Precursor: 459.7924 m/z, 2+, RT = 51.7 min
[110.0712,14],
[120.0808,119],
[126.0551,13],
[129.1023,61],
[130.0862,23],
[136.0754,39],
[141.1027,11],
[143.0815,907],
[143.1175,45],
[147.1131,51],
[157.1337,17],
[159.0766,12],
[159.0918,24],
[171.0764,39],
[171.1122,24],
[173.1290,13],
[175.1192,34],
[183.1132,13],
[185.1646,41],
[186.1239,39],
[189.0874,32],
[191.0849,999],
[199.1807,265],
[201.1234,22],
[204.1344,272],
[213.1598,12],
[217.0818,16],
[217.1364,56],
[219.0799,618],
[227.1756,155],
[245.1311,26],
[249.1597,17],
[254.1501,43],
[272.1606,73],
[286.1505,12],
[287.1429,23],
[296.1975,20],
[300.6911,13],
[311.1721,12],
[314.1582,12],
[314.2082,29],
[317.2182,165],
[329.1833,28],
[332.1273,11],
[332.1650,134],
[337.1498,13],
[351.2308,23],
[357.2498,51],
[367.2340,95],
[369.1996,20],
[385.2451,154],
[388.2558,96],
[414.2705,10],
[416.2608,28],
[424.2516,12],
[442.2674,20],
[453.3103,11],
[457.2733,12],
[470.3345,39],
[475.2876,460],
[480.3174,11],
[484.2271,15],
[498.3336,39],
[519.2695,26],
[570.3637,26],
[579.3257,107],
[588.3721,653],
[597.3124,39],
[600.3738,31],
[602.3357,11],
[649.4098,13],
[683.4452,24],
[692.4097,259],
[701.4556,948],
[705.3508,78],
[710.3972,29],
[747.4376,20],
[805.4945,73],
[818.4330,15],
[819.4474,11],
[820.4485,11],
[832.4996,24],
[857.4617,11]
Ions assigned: 175.1192 = y1, 416.2608 = y3, 579.3257 = y4, 692.4097 = y5, 805.4945 = y6, 227.1756 = b2, 286.1505 = y2-NH3, 199.1807 = a2, 136.0754 = imm. Y
Proposed peptides: {"ILLYIQR": "90%"}
Mods: none | Molecular formula: C44H75N11O10 | Theoretical neutral mass: 917.5698 Da | Error: +0.4 ppm | Bond coverage: 5 of 6 | Order not shown by the fragments: I5-Q6
Likely interfering peptide: SMLLSAIGK, 2+, precursor 460.27. Ions: 147.1131 = y1, 204.1344 = y2, 219.0799 = b2, 317.2182 = y3, 332.1650 = b3, 388.2558 = y4, 475.2876 = y5, 588.3721 = y6, 701.4556 = y7, 832.4996 = y8

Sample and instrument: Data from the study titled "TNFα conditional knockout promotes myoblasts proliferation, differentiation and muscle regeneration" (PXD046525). The material is from Mus musculus. Nuclear/cytoplasmic protein kit extraction, sonication, acetone precipitation, trypsin digestion, DTT/IAA; nanoLC (EASY-nLC 1200, 25 cm C18, 90 min gradient) on Orbitrap Exploris 480 with FAIMS (-45/-65 V), DDA top-25 HCD. Recorded for this sample: material: primary myoblasts; genotype: floxed control (Tnf flox); time: 2 days differentiation; extract: nuclear protein fraction. Protease: trypsin. Instrument: Orbitrap Exploris 480 (fragmentation by HCD).